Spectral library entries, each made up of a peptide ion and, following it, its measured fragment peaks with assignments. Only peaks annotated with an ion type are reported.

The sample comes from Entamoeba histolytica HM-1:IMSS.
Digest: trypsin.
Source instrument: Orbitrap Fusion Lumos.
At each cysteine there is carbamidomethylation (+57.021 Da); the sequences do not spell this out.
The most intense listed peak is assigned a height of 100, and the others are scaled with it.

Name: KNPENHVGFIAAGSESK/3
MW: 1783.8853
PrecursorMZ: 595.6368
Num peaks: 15
226.119 28 b2-17
234.145 55 y2
243.146 25 b2
360.675 93 b6^2
507.242 80 y5
566.260 28 b5-17
578.276 56 y6
583.283 26 b5
649.315 91 y7
720.343 53 b6
762.399 35 y8
771.877 47 y15^2
948.480 31 y10-18
966.485 100 y10
1065.557 29 y11
Certainty: near certain, 99%

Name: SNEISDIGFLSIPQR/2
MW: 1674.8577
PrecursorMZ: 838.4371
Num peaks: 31
175.119 23 y1
183.149 11 internal IP-28
185.055 9 b2-17
201.123 9 internal IS
202.082 53 b2
211.144 7 internal IP
215.139 9 internal EI-28
225.123 8 internal EI-18
226.118 4 internal PQ
243.134 9 internal EI
244.093 10 internal NE
314.098 14 b3-17
331.125 86 b3
383.204 11 y3-17
400.230 81 y3
427.183 11 b4-17
444.210 13 b4
513.314 13 y4
531.240 4 b5
600.346 25 y5
628.258 6 b6-18
629.242 5 b6-17
646.268 11 b6
713.429 22 y6
860.498 16 y7
917.520 100 y8
1030.602 29 y9
1145.633 24 y10
1214.655 4 y11-18
1232.662 74 y11
1345.749 19 y12
Certainty: near certain, 99%

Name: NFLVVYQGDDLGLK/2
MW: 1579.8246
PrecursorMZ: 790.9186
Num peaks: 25
173.056 22 internal GD
185.165 11 internal LV-28
213.160 11 internal LV
234.124 65 a2
244.108 11 b2-18
245.093 4 b2-17
260.197 4 y2
261.158 9 internal FL
262.119 68 b2
317.218 12 y3
347.208 8 a3
357.193 6 b3-18
358.177 6 b3-17
375.203 100 b3
430.302 21 y4
474.271 21 b4
545.328 12 y5
717.377 27 y7
827.424 5 y8-18
828.412 13 y8-17
845.440 13 y8
1008.498 56 y9
1107.566 54 y10
1206.638 33 y11
1319.720 13 y12
Certainty: near certain, 99%

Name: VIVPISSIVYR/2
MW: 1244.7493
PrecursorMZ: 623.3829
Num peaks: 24
136.076 18 imm Y
169.133 4 internal VP-28
173.128 2 internal IS-28
175.119 9 y1
183.149 25 internal PI-28
185.165 47 a2
197.128 7 internal VP
201.123 4 internal IS
211.144 10 internal PI
213.160 65 b2
298.175 3 internal PIS
310.212 2 internal IVP
312.228 4 b3
385.208 2 internal PISS
437.251 3 y3
467.772 18 y8^2
614.871 3 parent-17^2
637.366 6 y5
724.398 42 y6
837.483 13 y7
916.528 2 y8-18
917.511 2 y8-17
934.534 100 y8
1033.604 17 y9
Certainty: near certain, 99%